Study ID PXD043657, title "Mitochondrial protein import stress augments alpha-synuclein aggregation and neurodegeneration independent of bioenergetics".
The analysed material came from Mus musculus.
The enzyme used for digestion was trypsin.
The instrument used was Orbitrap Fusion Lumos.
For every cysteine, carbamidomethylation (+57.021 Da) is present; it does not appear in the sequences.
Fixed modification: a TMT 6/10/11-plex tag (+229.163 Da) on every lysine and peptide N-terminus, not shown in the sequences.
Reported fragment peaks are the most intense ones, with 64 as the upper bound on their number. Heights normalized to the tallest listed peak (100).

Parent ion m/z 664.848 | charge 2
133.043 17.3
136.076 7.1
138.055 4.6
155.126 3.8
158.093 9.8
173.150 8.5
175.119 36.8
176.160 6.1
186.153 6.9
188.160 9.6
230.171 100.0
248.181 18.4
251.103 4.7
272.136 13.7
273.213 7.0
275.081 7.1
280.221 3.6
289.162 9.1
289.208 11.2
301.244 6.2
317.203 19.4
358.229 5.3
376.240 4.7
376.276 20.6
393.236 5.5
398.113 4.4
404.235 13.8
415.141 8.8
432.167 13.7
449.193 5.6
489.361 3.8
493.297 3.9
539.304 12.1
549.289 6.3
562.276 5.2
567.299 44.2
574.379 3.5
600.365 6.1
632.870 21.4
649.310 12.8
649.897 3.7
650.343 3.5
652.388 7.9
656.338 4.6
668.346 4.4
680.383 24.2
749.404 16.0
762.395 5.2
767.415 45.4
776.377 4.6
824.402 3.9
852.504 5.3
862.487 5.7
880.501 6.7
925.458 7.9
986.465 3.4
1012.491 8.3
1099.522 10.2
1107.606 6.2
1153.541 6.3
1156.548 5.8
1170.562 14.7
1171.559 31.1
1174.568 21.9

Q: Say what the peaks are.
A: {"133.043": "imm(C(cam))", "136.076": "imm(Y)", "158.093": "y1-17", "175.119": "y1", "230.171": "tag ion", "251.103": "SY internal", "272.136": "y2-17", "275.081": "CN internal", "289.162": "y2", "289.208": "a1", "317.203": "b1", "376.240": "a2", "404.235": "b2", "432.167": "y3-17", "449.193": "y3", "539.304": "a3", "549.289": "b3-18", "562.276": "y4", "567.299": "b3", "649.310": "y5", "652.388": "a4", "656.338": "precursor-17^2+", "680.383": "b4", "749.404": "b5-18", "762.395": "y6", "767.415": "b5", "852.504": "a6", "862.487": "b6-18", "880.501": "b6", "925.458": "y7", "1012.491": "y8"}

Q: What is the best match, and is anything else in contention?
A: SSYISICNR, almost certain

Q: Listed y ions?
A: y1, y2, y3, y4, y5, y6, y7 and y8.

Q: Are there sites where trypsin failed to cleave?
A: No missed sites.